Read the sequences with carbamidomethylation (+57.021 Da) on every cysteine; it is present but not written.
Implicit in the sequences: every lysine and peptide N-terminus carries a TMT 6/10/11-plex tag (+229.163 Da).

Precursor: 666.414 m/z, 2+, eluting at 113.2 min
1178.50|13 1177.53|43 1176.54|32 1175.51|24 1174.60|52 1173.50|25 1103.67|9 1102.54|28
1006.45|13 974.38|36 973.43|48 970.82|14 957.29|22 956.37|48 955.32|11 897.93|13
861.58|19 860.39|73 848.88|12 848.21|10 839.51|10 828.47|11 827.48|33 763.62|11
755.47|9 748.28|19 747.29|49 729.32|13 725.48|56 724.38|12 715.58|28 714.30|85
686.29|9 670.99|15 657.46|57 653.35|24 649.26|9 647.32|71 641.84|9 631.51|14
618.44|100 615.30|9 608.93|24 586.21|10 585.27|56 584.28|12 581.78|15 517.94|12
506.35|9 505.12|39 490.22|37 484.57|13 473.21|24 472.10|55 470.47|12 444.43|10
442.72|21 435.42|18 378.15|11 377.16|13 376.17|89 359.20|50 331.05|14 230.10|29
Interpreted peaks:
376.17,y1
505.12,y2
618.44,y3
747.29,y4
860.39,y5
973.43,y6
359.20,b1
472.10,b2
585.27,b3
714.30,b4
827.48,b5
956.37,b6
729.32,y4-H2O
331.05,a1
657.46,parent-H2O++
377.16,y1 isotope
586.21,b3 isotope
748.28,y4 isotope
828.47,b5 isotope
861.58,y5 isotope
957.29,b6 isotope
974.38,y6 isotope
Match: ELLELEK
Probability correct: 95%
PTMs: only the fixed ones
Molecular formula: C55[13C]8H108N10[15N]2O18
Theoretical neutral mass: 1330.8114 Da
Share of listed intensity explained: 53%
Precursor neutral mass: 1330.813 Da
Residues the ladder does not order: none

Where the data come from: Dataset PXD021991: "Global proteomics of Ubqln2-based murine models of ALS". Species in the dataset: Homo sapiens and Mus musculus. Sample details: material: hippocampus; tmt channels: Ubqln2 knockout and wild type littermates mixed; method: TMT10-plex SPS-MS3, Orbitrap Fusion; fraction: 4. The enzyme used for digestion was trypsin. Method used for fragmentation: CID. Fragment m/z values are accurate only to about 0.5.